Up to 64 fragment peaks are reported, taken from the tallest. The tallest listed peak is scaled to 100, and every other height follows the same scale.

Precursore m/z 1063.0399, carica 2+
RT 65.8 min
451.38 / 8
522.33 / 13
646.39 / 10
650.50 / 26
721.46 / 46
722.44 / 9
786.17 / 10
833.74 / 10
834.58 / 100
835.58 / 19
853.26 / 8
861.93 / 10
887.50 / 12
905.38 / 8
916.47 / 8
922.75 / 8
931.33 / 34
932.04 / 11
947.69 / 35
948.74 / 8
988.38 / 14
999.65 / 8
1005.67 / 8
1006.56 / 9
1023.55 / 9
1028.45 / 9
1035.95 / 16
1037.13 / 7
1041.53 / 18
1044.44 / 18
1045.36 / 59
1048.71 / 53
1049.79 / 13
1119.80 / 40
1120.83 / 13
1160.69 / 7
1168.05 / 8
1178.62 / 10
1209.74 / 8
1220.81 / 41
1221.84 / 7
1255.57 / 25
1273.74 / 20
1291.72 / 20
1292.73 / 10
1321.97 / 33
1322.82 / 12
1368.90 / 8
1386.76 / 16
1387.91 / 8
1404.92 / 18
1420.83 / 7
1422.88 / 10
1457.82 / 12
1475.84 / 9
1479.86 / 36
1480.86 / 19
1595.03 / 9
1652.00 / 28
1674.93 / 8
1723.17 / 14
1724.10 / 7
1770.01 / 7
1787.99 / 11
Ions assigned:
| m/z | ion |
|---|---|
| 451.38 | y3 |
| 522.33 | y4 |
| 646.39 | b7 |
| 650.50 | y5 |
| 721.46 | y6 |
| 722.44 | y6 13C |
| 834.58 | y7 |
| 835.58 | y7 13C |
| 853.26 | y17-H2O 2+ |
| 887.50 | b10-H2O |
| 905.38 | b10 |
| 947.69 | y8 |
| 948.74 | y8 13C |
| 1006.56 | b11 |
| 1048.71 | y9 |
| 1049.79 | y9 13C |
| 1119.80 | y10 |
| 1120.83 | y10 13C |
| 1160.69 | b13-H2O |
| 1178.62 | b13 |
| 1220.81 | y11 |
| 1221.84 | y11 13C |
| 1273.74 | b14-H2O |
| 1291.72 | b14 |
| 1292.73 | b14 13C |
| 1321.97 | y12 |
| 1322.82 | y12 13C |
| 1386.76 | b15-H2O |
| 1387.91 | b15-H2O 13C |
| 1404.92 | y13-H2O or b15 |
| 1422.88 | y13 |
| 1457.82 | b16-H2O |
| 1475.84 | b16 |
| 1479.86 | y14 |
| 1480.86 | y14 13C |
| 1595.03 | y15 |
| 1652.00 | y16 |
| 1674.93 | b18 |
| 1770.01 | b19-H2O |
| 1787.99 | b19 |
Best match: TSDVAGDGTTTATILAQAIYR
Reliability: 99%
Modified residues: none | Precursor error: -2.2 ppm | Share of listed intensity explained: 70% | Backbone bonds with an ion: 15 of 20 | Observed mass: 2124.065 Da

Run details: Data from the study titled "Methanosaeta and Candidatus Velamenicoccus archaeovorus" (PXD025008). Recorded for this sample: run type: fraction series; organism: Methanosaeta and Candidatus Velamenicoccus archaeovorus (enrichment culture); material: cells; medium: methanogenic medium with limonene as carbon source; fraction: gel slice 10. Protease for the digest: trypsin. Spectra were recorded on LTQ Orbitrap Velos using CID fragmentation. Fragment tolerance: 0.5 m/z.